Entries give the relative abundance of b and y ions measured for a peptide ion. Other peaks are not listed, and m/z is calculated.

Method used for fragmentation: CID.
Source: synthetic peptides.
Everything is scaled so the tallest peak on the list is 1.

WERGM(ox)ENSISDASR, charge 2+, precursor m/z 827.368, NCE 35
333.188 ... 1.000 y(3)
472.230 ... 0.125 b(3)
669.807 ... 0.500 y(12)^2
735.363 ... 0.125 y(7)
805.330 ... 0.125 b(6)
849.406 ... 0.375 y(8)
1119.489 ... 0.125 b(9)
1182.505 ... 0.125 y(11)
1321.548 ... 1.000 b(11)

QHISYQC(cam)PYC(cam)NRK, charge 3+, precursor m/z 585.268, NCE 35
303.214 ... 0.014 y(2)
370.679 ... 0.043 y(5)^2
379.209 ... 0.043 b(3)
417.257 ... 0.029 y(3)
419.205 ... 0.114 y(6)^2
499.221 ... 0.129 y(7)^2
507.727 ... 0.014 b(8)^2
563.250 ... 0.271 y(8)^2
577.287 ... 0.557 y(4)
629.304 ... 0.029 b(5)
644.782 ... 0.200 y(9)^2
669.274 ... 0.029 b(10)^2
688.298 ... 1.000 y(10)^2
740.351 ... 0.071 y(5)
744.840 ... 0.800 y(11)^2
804.346 ... 0.057 b(12)^2
813.369 ... 0.029 y(12)^2
837.404 ... 0.129 y(6)
997.434 ... 0.029 y(7)
1014.446 ... 0.014 b(8)

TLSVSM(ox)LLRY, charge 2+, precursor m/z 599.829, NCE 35
182.081 ... 0.030 y(1)
215.139 ... 0.190 b(2)
302.171 ... 0.050 b(3)
338.182 ... 0.600 y(2)
399.713 ... 0.020 y(6)^2
401.239 ... 0.030 b(4)
451.266 ... 0.180 y(3)
488.271 ... 0.020 b(5)
492.763 ... 0.090 y(8)^2
509.292 ... 1.000 b(9)^2
549.305 ... 0.020 y(9)^2
564.350 ... 0.100 y(4)
635.307 ... 0.020 b(6)
711.386 ... 0.080 y(5)
748.391 ... 0.050 b(7)
798.418 ... 0.400 y(6)
861.475 ... 0.120 b(8)
897.486 ... 0.110 y(7)
984.518 ... 0.660 y(8)
1017.576 ... 0.120 b(9)

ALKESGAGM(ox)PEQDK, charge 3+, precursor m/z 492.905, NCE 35
157.115 ... 0.020 b(3)^2
185.128 ... 0.040 b(2)
262.140 ... 0.010 y(2)
308.650 ... 0.330 y(5)^2
313.223 ... 0.010 b(3)
357.693 ... 0.020 b(8)^2
382.168 ... 0.080 y(6)^2
390.198 ... 0.030 y(3)
410.679 ... 0.080 y(7)^2
431.210 ... 0.660 b(9)^2
442.266 ... 0.010 b(4)
446.197 ... 0.010 y(8)^2
474.708 ... 0.030 y(9)^2
518.224 ... 0.020 y(10)^2
519.241 ... 0.020 y(4)
529.298 ... 0.020 b(5)
544.258 ... 0.020 b(11)^2
582.745 ... 0.020 y(11)^2
586.320 ... 0.020 b(6)
608.287 ... 0.030 b(12)^2
616.294 ... 1.000 y(5)
646.793 ... 0.280 y(12)^2
657.357 ... 0.060 b(7)
665.801 ... 0.040 b(13)^2
714.378 ... 0.090 b(8)
763.329 ... 0.020 y(6)
820.351 ... 0.020 y(7)
861.413 ... 0.110 b(9)

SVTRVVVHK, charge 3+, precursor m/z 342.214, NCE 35
187.108 ... 0.110 b(2)
272.166 ... 0.010 b(5)^2
321.700 ... 0.030 b(6)^2
383.240 ... 0.050 y(3)
419.767 ... 1.000 y(7)^2
439.764 ... 0.020 b(8)^2
469.301 ... 0.040 y(8)^2
482.309 ... 0.010 y(4)
543.325 ... 0.010 b(5)

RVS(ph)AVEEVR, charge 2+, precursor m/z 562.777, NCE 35
175.119 ... 0.330 y(1)
247.610 ... 0.030 b(4)^2
256.177 ... 0.120 b(2)
274.187 ... 1.000 y(2)
297.144 ... 0.020 b(5)^2
316.174 ... 0.020 y(5)^2
361.665 ... 0.050 b(6)^2
403.230 ... 0.410 y(3)
423.175 ... 0.230 b(3)
426.187 ... 0.160 b(7)^2
435.192 ... 0.840 y(7)^2
475.721 ... 0.190 b(8)^2
484.726 ... 0.350 y(8)^2
494.212 ... 0.180 b(4)
532.273 ... 0.640 y(4)
593.281 ... 0.280 b(5)
631.341 ... 0.230 y(5)
702.378 ... 0.520 y(6)
722.323 ... 0.330 b(6)
851.366 ... 0.600 b(7)
869.376 ... 0.200 y(7)
950.434 ... 0.230 b(8)
968.445 ... 0.030 y(8)

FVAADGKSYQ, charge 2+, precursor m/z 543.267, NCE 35
247.144 ... 0.290 b(2)
310.140 ... 0.010 y(2)
318.181 ... 0.120 b(3)
389.218 ... 0.070 b(4)
397.172 ... 0.010 y(3)
420.198 ... 0.050 y(8)^2
469.733 ... 0.030 y(9)^2
504.245 ... 0.090 b(5)
525.267 ... 0.040 y(4)
582.288 ... 0.120 y(5)
689.362 ... 0.020 b(7)
697.315 ... 0.240 y(6)
768.352 ... 0.200 y(7)
776.394 ... 0.020 b(8)
839.389 ... 1.000 y(8)
938.458 ... 0.010 y(9)
939.457 ... 0.130 b(9)